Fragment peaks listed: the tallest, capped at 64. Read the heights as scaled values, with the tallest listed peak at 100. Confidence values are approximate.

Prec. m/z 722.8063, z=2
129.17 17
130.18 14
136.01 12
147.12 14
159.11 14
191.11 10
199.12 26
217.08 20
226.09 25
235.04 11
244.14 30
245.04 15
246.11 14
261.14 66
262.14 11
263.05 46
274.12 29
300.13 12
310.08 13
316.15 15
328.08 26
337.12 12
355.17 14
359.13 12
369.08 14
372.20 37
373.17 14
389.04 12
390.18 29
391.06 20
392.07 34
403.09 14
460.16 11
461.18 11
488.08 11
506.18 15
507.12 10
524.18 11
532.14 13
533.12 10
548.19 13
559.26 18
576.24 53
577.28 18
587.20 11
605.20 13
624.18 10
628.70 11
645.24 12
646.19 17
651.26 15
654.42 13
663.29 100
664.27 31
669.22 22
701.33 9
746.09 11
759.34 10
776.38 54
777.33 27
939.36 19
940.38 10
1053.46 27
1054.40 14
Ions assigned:
* 129.17 = y1-H2O
* 136.01 = imm(Y)
* 147.12 = y1
* 159.11 = imm(W)
* 235.04 = a2
* 244.14 = y2-NH3
* 261.14 = y2
* 263.05 = b2
* 372.20 = y3-H2O
* 390.18 = y3
* 392.07 = b3
* 488.08 = b4-H2O
* 506.18 = b4
* 559.26 = y4-NH3
* 576.24 = y4
* 577.28 = y4 iso1
* 645.24 = y5-H2O
* 651.26 = b5-H2O
* 663.29 = y5
* 664.27 = y5 iso1
* 669.22 = b5
* 759.34 = y6-NH3
* 776.38 = y6
* 777.33 = y6 iso1
* 939.36 = y7
* 940.38 = y7 iso1
* 1053.46 = y8
* 1054.40 = y8 iso1
Possible peptides:
* M[Oxidation]DENYLSWENK [almost certain, 99%]
PTMs: oxidation on M1 | Elemental formula: C62H89N15O23S | Error: +0.3 ppm | Share of listed intensity explained: 60% | Backbone bonds with an ion: 9 of 10 | From protein: Aminotransferase, class V (Tery_0201, Q119Y4) | Location: 1-11 | Order taken from the database: M1-D2

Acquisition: Sampled organism(s): Trichodesmium erythraeum IMS101. Conditions of this sample: strain: IMS101. Cleavage enzyme: trypsin. Data acquired on Orbitrap Fusion. Fragment masses are of low resolution, good to about 0.5 m/z.